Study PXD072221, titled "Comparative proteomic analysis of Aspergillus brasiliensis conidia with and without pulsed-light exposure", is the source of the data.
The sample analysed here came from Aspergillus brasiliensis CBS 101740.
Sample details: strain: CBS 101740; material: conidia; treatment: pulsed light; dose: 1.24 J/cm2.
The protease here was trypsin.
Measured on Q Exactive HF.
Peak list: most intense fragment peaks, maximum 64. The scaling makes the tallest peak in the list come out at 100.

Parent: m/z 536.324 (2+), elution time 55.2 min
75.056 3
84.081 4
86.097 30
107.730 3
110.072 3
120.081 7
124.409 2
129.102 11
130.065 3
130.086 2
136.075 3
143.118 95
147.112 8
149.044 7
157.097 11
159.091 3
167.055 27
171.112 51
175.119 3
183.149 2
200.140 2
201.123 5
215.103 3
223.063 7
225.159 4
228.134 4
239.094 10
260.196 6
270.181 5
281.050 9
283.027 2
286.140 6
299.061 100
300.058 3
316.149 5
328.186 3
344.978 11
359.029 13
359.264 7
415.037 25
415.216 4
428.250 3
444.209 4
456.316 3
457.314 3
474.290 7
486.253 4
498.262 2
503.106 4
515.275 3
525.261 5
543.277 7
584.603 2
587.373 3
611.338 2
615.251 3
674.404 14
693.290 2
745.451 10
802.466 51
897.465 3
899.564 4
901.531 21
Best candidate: GIVGASLDVIK (near certain, 99%)
Intensity explained: 53% | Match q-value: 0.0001 | Source protein: Large ribosomal subunit protein eL24-related N-terminal domain-containing protein (ASPBRDRAFT_56740, A0A1L9UEA9) | Protein positions: 461-471 | Order not fixed by the main ion series: G1-I2
Ion assignments: 147.112 is y1, 260.196 is y2, 359.264 is y3, 474.290 is y4, 587.373 is y5, 674.404 is y6, 745.451 is y7, 802.466 is y8, 901.531 is y9, 171.112 is b2, 270.181 is b3, 129.102 is y1-H2O, 130.086 is y1-NH3, 143.118 is a2, 157.097 is internal-VG, 201.123 is internal-SL, 215.103 is internal-DV, 228.134 is internal-VGA, 316.149 is internal-SLD, 328.186 is internal-LDV, 415.216 is internal-SLDV, 84.081 is Imm-K-NH3, 86.097 is Imm-L/I